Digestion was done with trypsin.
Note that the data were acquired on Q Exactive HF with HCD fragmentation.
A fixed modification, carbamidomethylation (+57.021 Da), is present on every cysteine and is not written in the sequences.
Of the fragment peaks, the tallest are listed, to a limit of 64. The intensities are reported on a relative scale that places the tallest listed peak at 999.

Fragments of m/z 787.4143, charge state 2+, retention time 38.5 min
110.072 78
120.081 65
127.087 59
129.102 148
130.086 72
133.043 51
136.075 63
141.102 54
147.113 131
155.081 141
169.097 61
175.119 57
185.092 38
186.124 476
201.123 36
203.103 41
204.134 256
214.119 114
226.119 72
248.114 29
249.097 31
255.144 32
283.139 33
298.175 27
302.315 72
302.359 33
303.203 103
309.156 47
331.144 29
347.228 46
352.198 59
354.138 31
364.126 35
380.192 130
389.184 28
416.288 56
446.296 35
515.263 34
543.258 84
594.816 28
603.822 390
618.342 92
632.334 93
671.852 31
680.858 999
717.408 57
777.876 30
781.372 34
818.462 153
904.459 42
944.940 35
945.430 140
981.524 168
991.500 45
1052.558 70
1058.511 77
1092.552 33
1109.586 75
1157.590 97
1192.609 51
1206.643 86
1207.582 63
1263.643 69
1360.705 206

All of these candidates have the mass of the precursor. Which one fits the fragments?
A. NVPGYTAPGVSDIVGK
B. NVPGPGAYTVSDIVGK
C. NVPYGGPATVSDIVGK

Candidate B.

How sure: 99%
Fragment ions: 680.858: y14++; 186.124: a2; 603.822: y12++; 204.134: y2; 1360.705: y14; 981.524: y9; 818.462: y8; 129.102: y1-H2O; 155.081: int(PG); 147.113: y1; 380.192: int(PGPGA); 214.119: b2; 303.203: y3; 632.334: y13++; 618.342: y6; 1206.643: y12; 543.258: int(PGPGAY); 1109.586: y11; 130.086: y1-NH3; 226.119: int(PGA); 1052.558: y10; 1263.643: y13; 136.075: immonium Y; 127.087: int(PG-CO); 717.408: y7; 416.288: y4; 309.156: int(PGPG); 201.123: int(TV); 283.139: int(GPGA); 1092.552: y11-NH3; 671.852: y14-H2O++; 389.184: int(PGAY); 594.816: y12-H2O++